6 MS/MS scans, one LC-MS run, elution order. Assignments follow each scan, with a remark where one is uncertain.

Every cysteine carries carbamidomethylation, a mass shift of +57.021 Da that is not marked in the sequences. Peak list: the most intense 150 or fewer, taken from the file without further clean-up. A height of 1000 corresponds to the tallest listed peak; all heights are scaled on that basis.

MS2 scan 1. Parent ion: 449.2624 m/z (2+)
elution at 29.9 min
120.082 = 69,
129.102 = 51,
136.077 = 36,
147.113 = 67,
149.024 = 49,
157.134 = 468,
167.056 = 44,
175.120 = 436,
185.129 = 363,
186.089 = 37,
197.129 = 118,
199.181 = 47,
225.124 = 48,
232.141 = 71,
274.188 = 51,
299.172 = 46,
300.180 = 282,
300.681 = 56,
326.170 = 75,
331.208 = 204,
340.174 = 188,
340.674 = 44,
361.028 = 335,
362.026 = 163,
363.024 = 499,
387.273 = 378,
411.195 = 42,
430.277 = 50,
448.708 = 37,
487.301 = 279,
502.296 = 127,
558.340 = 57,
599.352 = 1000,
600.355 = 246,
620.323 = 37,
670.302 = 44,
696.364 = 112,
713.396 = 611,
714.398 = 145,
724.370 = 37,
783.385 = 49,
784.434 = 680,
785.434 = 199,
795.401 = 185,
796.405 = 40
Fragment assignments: -
First choice: unidentified
Measured neutral mass: 896.510 Da

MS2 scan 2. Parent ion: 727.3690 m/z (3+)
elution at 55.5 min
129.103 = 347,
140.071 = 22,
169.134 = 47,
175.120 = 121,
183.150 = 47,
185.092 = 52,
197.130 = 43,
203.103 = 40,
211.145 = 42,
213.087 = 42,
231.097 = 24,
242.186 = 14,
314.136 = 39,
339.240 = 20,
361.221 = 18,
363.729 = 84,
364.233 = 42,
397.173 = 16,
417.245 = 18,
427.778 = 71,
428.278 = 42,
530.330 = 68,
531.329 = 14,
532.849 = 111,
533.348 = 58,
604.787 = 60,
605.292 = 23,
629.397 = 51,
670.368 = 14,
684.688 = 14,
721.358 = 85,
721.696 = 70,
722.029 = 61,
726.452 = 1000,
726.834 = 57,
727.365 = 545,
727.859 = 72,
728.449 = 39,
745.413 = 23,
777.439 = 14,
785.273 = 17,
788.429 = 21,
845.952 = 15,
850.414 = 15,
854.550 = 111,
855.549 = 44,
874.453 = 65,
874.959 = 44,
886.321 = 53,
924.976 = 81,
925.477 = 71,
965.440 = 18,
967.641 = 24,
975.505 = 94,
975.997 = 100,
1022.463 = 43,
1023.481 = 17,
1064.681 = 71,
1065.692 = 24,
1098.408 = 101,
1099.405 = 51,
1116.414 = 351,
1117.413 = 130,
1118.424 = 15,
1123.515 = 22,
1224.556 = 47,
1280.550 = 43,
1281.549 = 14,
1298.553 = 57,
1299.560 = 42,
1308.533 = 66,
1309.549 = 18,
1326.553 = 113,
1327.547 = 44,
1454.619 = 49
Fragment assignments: -
First choice: no peptide assigned
Measured neutral mass: 2179.085 Da

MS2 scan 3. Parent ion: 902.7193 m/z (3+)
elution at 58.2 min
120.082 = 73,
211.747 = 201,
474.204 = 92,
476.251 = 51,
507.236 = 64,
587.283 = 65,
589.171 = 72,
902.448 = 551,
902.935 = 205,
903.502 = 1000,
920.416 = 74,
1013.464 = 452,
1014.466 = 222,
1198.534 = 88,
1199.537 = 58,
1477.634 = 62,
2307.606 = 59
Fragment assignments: imm(F) at 120.082, y4 at 476.251, y9^2 at 507.236, b5-NH3 at 589.171, y9 at 1013.464, y9+i at 1014.466, y11 at 1198.534, y11+i at 1199.537
First choice: QMGCEYVQSFMFGQPTSHDEATR
Match confidence: tentative
Measured neutral mass: 2705.136 Da

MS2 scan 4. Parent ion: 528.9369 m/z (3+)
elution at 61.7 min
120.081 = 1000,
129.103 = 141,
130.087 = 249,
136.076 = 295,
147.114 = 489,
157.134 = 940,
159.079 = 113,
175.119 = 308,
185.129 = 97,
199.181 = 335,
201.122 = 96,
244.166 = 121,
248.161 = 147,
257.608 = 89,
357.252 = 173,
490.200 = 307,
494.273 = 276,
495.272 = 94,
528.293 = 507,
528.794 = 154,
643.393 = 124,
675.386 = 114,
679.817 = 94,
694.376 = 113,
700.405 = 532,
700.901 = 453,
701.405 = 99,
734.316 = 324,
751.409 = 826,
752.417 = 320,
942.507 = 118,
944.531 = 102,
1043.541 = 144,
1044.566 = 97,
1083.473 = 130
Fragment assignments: -
First choice: unknown
Measured neutral mass: 1583.789 Da

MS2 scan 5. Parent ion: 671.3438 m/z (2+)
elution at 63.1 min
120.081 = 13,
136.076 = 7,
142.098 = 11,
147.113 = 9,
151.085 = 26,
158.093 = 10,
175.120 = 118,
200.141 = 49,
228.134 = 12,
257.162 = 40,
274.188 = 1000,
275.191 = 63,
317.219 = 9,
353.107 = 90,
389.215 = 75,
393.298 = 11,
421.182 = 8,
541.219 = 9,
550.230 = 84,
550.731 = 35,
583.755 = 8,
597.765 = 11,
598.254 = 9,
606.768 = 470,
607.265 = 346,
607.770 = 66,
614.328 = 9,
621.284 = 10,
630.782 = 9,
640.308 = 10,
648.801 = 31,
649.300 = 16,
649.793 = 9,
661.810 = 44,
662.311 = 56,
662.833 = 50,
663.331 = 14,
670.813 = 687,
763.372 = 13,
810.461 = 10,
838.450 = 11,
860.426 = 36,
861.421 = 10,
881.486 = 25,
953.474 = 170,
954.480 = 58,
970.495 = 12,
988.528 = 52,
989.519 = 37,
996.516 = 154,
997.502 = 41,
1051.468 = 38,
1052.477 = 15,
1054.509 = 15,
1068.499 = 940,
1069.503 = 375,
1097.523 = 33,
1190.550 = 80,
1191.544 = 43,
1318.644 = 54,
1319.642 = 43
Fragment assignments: -
First choice: no reliable match
Measured neutral mass: 1340.673 Da

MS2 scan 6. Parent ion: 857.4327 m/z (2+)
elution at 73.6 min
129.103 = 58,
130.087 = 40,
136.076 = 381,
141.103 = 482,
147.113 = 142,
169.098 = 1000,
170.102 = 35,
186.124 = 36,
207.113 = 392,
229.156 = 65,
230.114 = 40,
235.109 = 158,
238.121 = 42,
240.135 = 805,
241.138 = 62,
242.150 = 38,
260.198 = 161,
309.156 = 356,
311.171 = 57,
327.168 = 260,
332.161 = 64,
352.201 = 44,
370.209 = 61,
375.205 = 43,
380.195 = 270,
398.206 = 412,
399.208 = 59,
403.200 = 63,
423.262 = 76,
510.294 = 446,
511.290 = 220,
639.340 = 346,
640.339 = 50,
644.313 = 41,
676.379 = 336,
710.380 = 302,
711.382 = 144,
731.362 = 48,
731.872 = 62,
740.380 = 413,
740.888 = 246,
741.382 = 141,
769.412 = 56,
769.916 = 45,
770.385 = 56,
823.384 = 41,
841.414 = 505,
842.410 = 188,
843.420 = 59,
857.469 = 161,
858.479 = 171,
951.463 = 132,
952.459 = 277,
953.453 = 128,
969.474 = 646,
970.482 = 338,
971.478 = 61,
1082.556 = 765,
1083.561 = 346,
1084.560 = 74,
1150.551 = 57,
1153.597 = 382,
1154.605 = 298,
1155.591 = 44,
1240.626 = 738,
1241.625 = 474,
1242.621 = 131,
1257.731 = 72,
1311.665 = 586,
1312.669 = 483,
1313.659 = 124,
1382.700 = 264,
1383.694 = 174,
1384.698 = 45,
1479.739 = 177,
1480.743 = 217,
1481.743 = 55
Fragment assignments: -
First choice: not identified
Measured neutral mass: 1712.851 Da

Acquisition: Organism(s): Brucella abortus. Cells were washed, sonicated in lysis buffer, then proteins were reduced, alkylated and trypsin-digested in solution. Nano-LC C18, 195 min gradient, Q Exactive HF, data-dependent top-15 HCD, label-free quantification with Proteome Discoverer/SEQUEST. Conditions of this sample: strain: 104-M; material: cells. The peptides come from proteins digested with trypsin.